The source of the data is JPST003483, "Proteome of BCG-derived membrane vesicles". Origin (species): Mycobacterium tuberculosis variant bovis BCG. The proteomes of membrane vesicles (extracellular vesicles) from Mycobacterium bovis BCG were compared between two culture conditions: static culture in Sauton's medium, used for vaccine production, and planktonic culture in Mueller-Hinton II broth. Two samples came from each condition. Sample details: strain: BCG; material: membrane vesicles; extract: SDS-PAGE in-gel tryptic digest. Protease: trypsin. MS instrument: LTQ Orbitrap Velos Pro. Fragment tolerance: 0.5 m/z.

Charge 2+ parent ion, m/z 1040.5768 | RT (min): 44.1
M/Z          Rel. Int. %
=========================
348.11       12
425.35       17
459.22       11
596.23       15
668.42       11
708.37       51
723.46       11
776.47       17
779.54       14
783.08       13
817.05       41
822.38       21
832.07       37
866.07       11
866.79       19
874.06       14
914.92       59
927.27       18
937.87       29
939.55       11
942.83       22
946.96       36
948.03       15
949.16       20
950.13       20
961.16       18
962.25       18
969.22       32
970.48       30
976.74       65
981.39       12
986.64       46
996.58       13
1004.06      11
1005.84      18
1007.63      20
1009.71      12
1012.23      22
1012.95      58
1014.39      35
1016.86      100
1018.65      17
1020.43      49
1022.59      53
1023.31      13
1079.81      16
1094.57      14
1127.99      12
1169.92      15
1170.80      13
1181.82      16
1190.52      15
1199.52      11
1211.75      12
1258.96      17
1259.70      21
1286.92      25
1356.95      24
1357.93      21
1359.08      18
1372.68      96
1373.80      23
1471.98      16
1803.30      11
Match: no reliable match